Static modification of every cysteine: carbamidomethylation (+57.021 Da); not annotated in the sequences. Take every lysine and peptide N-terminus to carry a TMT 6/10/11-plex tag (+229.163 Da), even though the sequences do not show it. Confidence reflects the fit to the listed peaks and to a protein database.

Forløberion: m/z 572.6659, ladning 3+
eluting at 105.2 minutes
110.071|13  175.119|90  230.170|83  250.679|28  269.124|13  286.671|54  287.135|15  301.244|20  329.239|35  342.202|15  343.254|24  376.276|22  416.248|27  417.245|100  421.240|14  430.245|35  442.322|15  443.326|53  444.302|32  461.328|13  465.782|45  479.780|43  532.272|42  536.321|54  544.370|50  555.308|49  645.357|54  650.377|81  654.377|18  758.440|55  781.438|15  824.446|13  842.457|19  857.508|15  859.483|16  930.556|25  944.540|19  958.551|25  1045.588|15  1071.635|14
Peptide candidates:
1. ARDVTSVLIDLER (99%)
Modifications: only the fixed ones; Molecular formula: C71[13C]4H131N20[15N]O24; Calculated mass: 1714.9780 Da; Cleavages seen: 9 of 12; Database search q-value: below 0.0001; Protein match: Double-stranded RNA-specific adenosine deaminase (Adar, Q99MU3); Species: Mus musculus; Order taken from the database: A1-D3, L11-E12
Assigned peaks: [(175.12, "y1"), (230.17, "whole tag"), (286.67, "b3^2"), (287.14, "y2-NH3"), (342.20, "int. LID"), (417.25, "y3"), (421.24, "b6-H2O^2"), (430.25, "b6^2"), (479.78, "b7^2"), (532.27, "y4"), (536.32, "b8^2"), (555.31, "b3-NH3"), (645.36, "y5"), (650.38, "b10^2"), (654.38, "b4-NH3"), (758.44, "y6"), (842.46, "b6-NH3"), (857.51, "y7"), (859.48, "b6"), (930.56, "a7"), (944.54, "y8"), (958.55, "b7"), (1045.59, "y9"), (1071.64, "b8")]

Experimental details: The sample was sourced from Mus musculus. Conditions of this sample: strain: C57BL/6J background; material: hippocampus; time: postnatal day 20; extract: total proteome (phospho-enrichment flow-through), high-pH reversed-phase fraction; tmt mix: 5 control and 5 Ndr1/2 double knockout hippocampi; fraction: high-pH fraction 4. Protein digestion was performed with trypsin. The instrument was Orbitrap Eclipse, and the fragmentation method was HCD.